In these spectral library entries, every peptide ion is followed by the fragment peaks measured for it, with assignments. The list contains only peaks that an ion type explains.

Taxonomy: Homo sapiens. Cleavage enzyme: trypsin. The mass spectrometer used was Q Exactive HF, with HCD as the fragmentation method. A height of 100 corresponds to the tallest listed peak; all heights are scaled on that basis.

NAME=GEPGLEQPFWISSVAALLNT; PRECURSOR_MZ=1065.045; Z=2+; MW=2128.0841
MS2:
711.331 = 100 [b7]
525.267 = 95 [int PGLEQ]
216.098 = 78 [y2-H2O]
397.208 = 68 [int EPGL]
955.462 = 66 [b9]
217.082 = 66 [y2-NH3]
583.272 = 56 [b6]
234.108 = 55 [y2]
329.183 = 53 [y3-H2O]
228.135 = 45 [int LN]
1254.625 = 44 [b11]
1141.527 = 38 [b10]
454.232 = 33 [b5]
256.165 = 30 [int AAL]
1669.827 = 28 [b16]
1410.667 = 28 [b13-H2O]
330.165 = 28 [y3-NH3]
268.166 = 28 [int PGL]
431.206 = 25 [int PFW]
1341.656 = 24 [b12]
1056.532 = 24 [precursor-NH3²⁺]
347.192 = 21 [y3]
END
P(correct): 99%

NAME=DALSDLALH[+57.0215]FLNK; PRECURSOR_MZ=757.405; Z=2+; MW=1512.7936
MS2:
1214.655 = 100 [y10]
187.072 = 93 [b2]
899.512 = 63 [y7]
715.389 = 60 [y5]
300.155 = 52 [b3]
261.156 = 52 [y2]
120.081 = 50 [F immonium]
129.102 = 41 [y1-H2O]
1127.621 = 41 [y9]
159.077 = 41 [a2]
828.471 = 36 [y6]
1012.596 = 36 [y8]
147.113 = 31 [y1]
521.309 = 31 [y4]
664.373 = 26 [y11²⁺]
608.332 = 25 [y10²⁺ isotope]
387.189 = 23 [b4]
607.832 = 23 [y10²⁺]
993.501 = 23 [b9]
1140.577 = 20 [b10]
1197.637 = 19 [y10-NH3]
316.152 = 19 [int LSD]
374.241 = 18 [y3]
201.123 = 18 [int LS]
130.086 = 18 [y1-NH3]
1253.658 = 17 [b11]
502.213 = 16 [b5]
272.160 = 15 [a3]
484.207 = 14 [b5-H2O]
END
P(correct): 90%

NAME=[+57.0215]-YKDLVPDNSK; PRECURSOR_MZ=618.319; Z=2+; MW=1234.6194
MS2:
129.102 = 100 [y1-H2O]
560.268 = 78 [y5]
193.097 = 76 [a1]
86.097 = 46 [L/I immonium]
147.113 = 30 [y1]
887.447 = 29 [y8]
130.087 = 16 [y1-NH3]
349.189 = 12 [b2]
348.189 = 11 [y3]
659.338 = 11 [y6]
772.423 = 9 [y7]
464.214 = 9 [b3]
543.245 = 8 [y5-NH3]
136.076 = 7 [Y immonium]
1015.540 = 7 [y9]
508.274 = 7 [y9²⁺]
542.258 = 6 [y5-H2O]
101.108 = 6 [K immonium]
357.215 = 6 [int KDL]
END
P(correct): 85%